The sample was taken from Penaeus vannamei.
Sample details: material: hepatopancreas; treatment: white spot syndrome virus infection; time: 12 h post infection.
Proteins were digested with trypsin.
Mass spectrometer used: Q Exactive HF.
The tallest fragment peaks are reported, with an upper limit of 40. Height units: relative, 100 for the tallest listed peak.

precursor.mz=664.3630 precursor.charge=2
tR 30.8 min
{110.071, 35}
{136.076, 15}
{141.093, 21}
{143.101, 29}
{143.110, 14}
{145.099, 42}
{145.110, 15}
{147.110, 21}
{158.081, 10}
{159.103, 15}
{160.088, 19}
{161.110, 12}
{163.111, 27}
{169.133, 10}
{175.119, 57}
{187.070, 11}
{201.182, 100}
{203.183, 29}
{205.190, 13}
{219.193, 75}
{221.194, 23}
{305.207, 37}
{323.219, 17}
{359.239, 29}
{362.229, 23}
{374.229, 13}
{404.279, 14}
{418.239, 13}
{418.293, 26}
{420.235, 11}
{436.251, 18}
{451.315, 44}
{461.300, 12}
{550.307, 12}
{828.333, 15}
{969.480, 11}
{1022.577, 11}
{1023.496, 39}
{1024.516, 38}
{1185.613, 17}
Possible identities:
- (itraq8)-GVYTEDALR (90%)
Mods: an iTRAQ 8-plex tag on the N-terminus | Elemental formula: C51[13C]7H94N15[15N]O19 | Mass error: +2.1 ppm | Share of listed intensity explained: 15% | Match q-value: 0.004 | Stretches of unproven order: Y3-D6, A7-L8
Annotated peaks:
| m/z | ion |
|---|---|
| 136.076 | Y immonium |
| 175.119 | y1 |
| 359.239 | y3 |
| 362.229 | b1 |
| 461.300 | b2 |
| 969.480 | b6 |